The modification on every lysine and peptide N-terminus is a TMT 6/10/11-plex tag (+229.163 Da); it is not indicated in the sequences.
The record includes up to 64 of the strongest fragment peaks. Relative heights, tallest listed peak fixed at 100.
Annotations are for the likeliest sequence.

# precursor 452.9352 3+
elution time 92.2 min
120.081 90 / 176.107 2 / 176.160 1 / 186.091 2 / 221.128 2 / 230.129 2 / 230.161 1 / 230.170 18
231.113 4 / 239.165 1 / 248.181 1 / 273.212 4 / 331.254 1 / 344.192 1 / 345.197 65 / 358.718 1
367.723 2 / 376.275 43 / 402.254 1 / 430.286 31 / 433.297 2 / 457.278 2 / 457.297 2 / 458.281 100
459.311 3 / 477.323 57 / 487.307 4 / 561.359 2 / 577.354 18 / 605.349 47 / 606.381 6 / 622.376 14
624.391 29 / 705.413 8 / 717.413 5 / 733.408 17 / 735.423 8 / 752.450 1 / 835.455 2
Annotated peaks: y1 = 376.28, y2 = 477.32, y2++ = 239.17, y3 = 624.39, y4 = 752.45, b1 = 345.20, b2 = 458.28, b3 = 605.35, b4 = 733.41, y2-H2O = 459.31, y2-H2O++ = 230.16, y3-H2O = 606.38, y4-NH3 = 735.42, y4-H2O++ = 367.72, a2 = 430.29, a3 = 577.35, a4 = 705.41, imm F = 120.08, intact tag = 230.17
Proposed peptides:
1. DLFQFTK: firm
Mods: only the fixed ones
Chemical formula: C59[13C]8H103N11[15N]2O16
Theoretical neutral mass: 1355.7855 Da
Matched intensity: 91%
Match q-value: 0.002
Source protein: Synapsin (Syn, Q24546)
Measured neutral mass: 1355.784 Da

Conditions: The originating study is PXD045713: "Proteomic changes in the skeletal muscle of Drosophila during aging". Source species: Drosophila melanogaster. Recorded for this sample: run type: fraction series; strain: w1118; material: thorax (skeletal muscle), male; mixed conditions: age 1 week and 8 weeks; fraction: 7. Proteins were digested with trypsin. How were the spectra acquired? On Orbitrap Fusion, using HCD.